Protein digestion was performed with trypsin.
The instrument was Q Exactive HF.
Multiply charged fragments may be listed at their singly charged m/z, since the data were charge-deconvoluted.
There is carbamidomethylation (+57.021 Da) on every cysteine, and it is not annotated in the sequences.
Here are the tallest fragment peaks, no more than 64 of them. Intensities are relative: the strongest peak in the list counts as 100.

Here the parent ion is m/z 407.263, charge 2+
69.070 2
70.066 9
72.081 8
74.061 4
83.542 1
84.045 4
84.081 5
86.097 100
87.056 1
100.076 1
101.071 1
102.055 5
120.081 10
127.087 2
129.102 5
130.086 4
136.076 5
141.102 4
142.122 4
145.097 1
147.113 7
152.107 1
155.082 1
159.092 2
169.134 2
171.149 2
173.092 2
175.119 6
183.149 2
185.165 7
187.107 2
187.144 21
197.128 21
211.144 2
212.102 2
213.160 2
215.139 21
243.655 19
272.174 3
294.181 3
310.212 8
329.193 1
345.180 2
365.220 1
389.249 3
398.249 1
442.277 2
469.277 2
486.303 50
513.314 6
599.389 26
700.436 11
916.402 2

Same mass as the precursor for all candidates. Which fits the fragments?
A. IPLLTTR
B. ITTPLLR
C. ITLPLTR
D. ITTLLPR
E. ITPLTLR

ITLPLTR, choice C. A count of matched b and y ions gives 3 for A, 4 for B, 7 for C, 5 for D and 5 for E.

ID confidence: 99%
Ions assigned: 175.119 y1 | 389.249 y3 | 486.303 y4 | 243.655 y4++ | 599.389 y5 | 700.436 y6 | 215.139 b2 | 469.277 y4-NH3 | 197.128 b2-H2O | 310.212 b3-H2O | 187.144 a2 | 183.149 int(LP-CO) | 211.144 int(LP) | 70.066 imm P | 74.061 imm T | 86.097 imm L/I